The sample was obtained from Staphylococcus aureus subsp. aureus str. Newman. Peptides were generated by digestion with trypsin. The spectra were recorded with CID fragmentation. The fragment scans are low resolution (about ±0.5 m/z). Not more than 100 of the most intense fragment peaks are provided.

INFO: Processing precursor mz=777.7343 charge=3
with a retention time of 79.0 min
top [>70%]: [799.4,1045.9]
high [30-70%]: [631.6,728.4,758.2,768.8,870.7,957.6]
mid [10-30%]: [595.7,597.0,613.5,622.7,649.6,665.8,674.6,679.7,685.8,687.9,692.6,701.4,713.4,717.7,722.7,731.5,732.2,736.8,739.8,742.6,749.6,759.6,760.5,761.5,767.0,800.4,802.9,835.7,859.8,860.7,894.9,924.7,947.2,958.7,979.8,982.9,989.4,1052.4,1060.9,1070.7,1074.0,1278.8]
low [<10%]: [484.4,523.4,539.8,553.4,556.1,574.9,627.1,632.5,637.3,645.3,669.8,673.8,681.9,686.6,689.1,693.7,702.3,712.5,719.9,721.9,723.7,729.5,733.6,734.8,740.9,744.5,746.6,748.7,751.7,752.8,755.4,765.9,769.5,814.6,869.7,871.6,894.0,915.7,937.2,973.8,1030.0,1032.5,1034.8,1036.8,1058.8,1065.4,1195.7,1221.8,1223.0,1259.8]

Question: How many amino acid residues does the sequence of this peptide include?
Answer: Residue count: 22.

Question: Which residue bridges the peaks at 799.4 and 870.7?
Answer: The gap comes to 71.3. The residue that fits is alanine (A), residue mass 71.0.

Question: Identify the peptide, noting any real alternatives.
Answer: VENK(+8)NEIAQVGAISAADEEIGR(+10), probability 0.99

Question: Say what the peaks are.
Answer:
y4: 484.4
y5: 613.5
b12^2+: 631.6
y13^2+: 649.6
y6: 728.4
y6 iso1: 729.5
b14^2+: 731.5
b15-H2O^2+: 758.2
b15^2+: 767.0
y7: 799.4
y7 iso1: 800.4
b16^2+: 802.9
b7: 835.7
y8: 870.7
y8 iso1: 871.6
b18^2+: 924.7
y9: 957.6
y9 iso1: 958.7
b19^2+: 989.4
b9: 1034.8
b20^2+: 1045.9
y20^2+: 1052.4
y10: 1070.7

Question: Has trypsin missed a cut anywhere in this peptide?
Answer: Zero.

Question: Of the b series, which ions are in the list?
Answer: b7, b9, b12, b14, b15, b16, b18, b19 and b20.